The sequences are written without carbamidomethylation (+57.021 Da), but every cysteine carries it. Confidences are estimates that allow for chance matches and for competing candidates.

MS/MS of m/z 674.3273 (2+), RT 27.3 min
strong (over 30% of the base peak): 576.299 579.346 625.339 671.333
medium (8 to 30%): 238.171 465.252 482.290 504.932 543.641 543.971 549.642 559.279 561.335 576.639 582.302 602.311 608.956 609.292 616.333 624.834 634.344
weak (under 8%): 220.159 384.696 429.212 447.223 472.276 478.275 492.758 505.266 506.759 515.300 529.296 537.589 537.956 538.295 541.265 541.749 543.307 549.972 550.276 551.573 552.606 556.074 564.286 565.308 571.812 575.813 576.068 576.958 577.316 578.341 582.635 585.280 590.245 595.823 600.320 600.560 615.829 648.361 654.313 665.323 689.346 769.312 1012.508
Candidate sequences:
#1 SSQR[Label:13C(6)]HS[Phospho]PPFSK[Label:2H(4)] (prob. 0.99)
Modifications: a heavy SILAC label on R4, phosphorylation on S6 and a SILAC label on K11; Calculated mass: 1346.6378 Da; Error: +1.7 ppm; Matched intensity: 48%; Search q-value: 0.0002; Protein: B-cell linker protein (BLNK, Q8WV28); Position in protein: 124-134; Organism: Homo sapiens; Precursor neutral mass: 1346.640 Da; Residues the ladder does not order: S1-R4, P8-F9, S10-K11
Peak assignments: 238.171 (y2) | 482.290 (y4) | 579.346 (y5) | 465.252 (b4) | 602.311 (b5) | 769.312 (b6) | 220.159 (y2-18) | 561.335 (y5-18) | 648.361 (y6-98) | 585.280 (b5-17) | 671.333 (b6-98) | 384.696 (b7-98^2) | 1012.508 (b9-98) | 506.759 (b9-98^2) | 550.276 (b10-98^2) | 625.339 (precursor-98^2) | 665.323 (precursor-18^2) | 429.212 (int. PPFS)

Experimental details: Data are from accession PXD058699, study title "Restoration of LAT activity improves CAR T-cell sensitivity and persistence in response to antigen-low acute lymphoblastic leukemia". Species of origin: Homo sapiens. Recorded for this sample: strain: Jurkat (CD22BBz CAR clone) co-incubated with NALM6; material: cells; time: 15 min co-incubation; extract: phosphopeptides (TiO2 and Fe-NTA enrichment); fraction: high pH fraction 11. For digestion, trypsin was used. Run on Q Exactive HF-X, fragmented with HCD.